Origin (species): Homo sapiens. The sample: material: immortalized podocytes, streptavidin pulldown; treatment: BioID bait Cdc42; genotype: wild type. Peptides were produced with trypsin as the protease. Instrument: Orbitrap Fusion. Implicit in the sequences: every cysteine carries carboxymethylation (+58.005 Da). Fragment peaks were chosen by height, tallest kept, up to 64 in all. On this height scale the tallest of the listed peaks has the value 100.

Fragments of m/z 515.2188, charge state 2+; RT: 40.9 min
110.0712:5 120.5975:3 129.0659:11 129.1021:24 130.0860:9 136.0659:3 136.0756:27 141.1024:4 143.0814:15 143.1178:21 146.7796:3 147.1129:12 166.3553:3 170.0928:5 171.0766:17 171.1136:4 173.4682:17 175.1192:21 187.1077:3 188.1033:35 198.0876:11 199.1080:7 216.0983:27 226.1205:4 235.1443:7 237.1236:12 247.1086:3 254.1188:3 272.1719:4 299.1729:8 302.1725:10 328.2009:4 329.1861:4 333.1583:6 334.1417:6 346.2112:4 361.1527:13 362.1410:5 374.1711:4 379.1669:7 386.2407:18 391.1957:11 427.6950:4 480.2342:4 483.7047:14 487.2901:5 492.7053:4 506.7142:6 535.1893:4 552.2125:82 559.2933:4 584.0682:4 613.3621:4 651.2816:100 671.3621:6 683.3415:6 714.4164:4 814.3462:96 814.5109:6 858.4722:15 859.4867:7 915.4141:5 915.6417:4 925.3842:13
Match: NTYVCSER (99%)
PTMs: only the fixed ones | Theoretical neutral mass: 1028.4233 Da | Backbone bonds with an ion: 5 of 7 | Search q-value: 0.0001 | Order taken from the database: N1-T2, S6-E7
Fragment assignments:
y5 651.28
y6 814.35
y4 552.21
a2 188.10
immonium Y 136.08
b2 216.10
y1 175.12
b3-H2O 361.15
b2-H2O 198.09
y3 391.20
b3 379.17
parent-NH3(2+) 506.71
b3-NH3 362.14
y4-NH3 535.19
y3-NH3 374.17